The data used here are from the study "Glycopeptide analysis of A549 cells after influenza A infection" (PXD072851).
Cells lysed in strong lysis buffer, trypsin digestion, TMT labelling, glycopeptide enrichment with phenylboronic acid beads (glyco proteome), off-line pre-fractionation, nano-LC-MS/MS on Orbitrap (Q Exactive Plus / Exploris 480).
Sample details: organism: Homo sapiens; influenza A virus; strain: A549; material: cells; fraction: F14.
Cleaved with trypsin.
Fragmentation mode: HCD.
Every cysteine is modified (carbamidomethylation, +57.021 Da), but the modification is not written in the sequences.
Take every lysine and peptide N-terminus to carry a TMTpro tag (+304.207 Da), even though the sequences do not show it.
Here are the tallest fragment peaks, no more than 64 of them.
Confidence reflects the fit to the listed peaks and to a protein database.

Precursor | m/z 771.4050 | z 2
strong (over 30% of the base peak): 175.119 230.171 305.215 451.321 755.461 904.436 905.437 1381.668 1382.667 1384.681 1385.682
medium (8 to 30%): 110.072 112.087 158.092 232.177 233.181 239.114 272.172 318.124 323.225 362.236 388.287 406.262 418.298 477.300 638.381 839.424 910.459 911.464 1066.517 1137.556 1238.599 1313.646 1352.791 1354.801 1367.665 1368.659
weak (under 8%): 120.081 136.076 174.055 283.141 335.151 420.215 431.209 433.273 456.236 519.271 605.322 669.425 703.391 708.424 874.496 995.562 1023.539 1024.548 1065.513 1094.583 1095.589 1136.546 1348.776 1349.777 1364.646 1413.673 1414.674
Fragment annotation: {"175.119": "y1 +R", "335.151": "y2 +C", "519.271": "y4 +AL", "703.391": "y6 +AL", "1065.513": "y9 +SGW[Dioxidation]", "1136.546": "y10 +A", "406.262": "b1 +T", "477.300": "b2 +A", "839.424": "b5 +SGW[Dioxidation]", "910.459": "b6 +A", "1023.539": "b7 +L", "1094.583": "b8 +A", "158.092": "y1-NH3", "318.124": "y2-NH3", "431.209": "y3-NH3", "904.436": "y7-NH3", "112.087": "immonium R-NH3", "305.215": "intact tag", "911.464": "b6 isotope"}
Top candidate: TASGW[Dioxidation]ALALCR
Match confidence: 90%
Chemical formula: C60[13C]7H109N17[15N]2O20S | Calculated mass: 1540.7993 Da | Mass error: -2.5 ppm | Cleavages seen: 8 of 10 | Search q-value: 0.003 | Protein: Aladin (AAAS, Q9NRG9) | Residues: 109-119 | Taxon: Homo sapiens | Neutral mass: 1540.795 Da | Order not fixed by the main ion series: S3-W5